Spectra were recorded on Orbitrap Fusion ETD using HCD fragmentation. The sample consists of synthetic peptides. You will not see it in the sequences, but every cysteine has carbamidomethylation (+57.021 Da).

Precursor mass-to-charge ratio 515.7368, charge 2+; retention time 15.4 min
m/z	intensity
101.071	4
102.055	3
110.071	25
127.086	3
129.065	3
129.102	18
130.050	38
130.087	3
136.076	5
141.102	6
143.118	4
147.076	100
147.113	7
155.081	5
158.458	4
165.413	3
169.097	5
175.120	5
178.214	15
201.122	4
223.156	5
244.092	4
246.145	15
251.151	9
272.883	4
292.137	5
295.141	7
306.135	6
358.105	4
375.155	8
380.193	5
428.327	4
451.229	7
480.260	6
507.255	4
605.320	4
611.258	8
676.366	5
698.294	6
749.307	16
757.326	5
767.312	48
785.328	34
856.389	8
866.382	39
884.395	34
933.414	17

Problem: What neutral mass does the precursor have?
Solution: The expression (m/z − 1.00728) × 2 evaluates to 1029.459 Da.

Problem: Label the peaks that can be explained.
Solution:
- 147.076: y1+ +Q
- 246.145: y2+ +V
- 251.151: b2+ +HL
- 380.193: b3+ +E
- 451.229: b4+ +A
- 611.258: b5+ +C
- 306.135: b5++
- 698.294: b6+ +S
- 785.328: b7+ +S
- 884.395: b8+ +V
- 129.065: y1-H2O+
- 130.050: y1-NH3+
- 767.312: b7-H2O+
- 866.382: b8-H2O+
- 223.156: a2+
- 757.326: a7+
- 856.389: a8+
- 101.071: Imm-Q
- 102.055: Imm-E
- 110.071: Imm-H

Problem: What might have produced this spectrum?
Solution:
1. HLEACSSVQ, confident, 99%

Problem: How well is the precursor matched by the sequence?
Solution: From the calculated m/z, 515.7347, an error of +4.0 ppm follows.

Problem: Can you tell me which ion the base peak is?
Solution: The peak at m/z 147.076 belongs to y1+, i.e. the last residue (Q), charge 1+.

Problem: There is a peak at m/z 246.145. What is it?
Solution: m/z 246.145 corresponds to y2+, i.e. the last 2 residues (VQ), charge 1+.